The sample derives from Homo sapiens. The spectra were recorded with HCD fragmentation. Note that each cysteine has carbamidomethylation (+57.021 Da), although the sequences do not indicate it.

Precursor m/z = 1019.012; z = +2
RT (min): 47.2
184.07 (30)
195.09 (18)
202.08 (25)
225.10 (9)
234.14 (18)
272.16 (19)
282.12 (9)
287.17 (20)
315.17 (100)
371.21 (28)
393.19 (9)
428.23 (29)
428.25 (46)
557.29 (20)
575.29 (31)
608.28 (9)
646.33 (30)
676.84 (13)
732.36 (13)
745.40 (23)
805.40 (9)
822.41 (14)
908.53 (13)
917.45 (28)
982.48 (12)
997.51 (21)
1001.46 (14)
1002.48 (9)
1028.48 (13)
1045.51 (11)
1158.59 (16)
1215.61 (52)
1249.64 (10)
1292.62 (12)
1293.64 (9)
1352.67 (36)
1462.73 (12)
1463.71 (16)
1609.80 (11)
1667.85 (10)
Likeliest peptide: (+43.01)-SALLEQHGLQGDVAFGHSK
Chance of being right: 99%
Mods: carbamylation on the N-terminus; Cleavages seen: 15 of 18; Protein: Unconventional myosin-Ig (MYO1G, B0I1T2); Species: Homo sapiens; Residues the ladder does not order: S1-A2, G11-D12, S18-K19
Explained peaks: b2-H2O (184.07), internal-HG (195.09), b2 (202.08), internal-HS (225.10), y2 (234.14), internal-GHS (282.12), a3 (287.17), b3 (315.17), y3 (371.21), y4 (428.23), b4 (428.25), b5 (557.29), y5 (575.29), y6 (646.33), y13²⁺ (676.84), y14-NH3²⁺ (732.36), y7 (745.40), b15²⁺ (805.40), b7 (822.41), y9 (917.45), y10-NH3 (1028.48), y10 (1045.51), y11 (1158.59), y12 (1215.61), b12 (1292.62), y13 (1352.67), b14 (1462.73), y14-NH3 (1463.71), b15 (1609.80)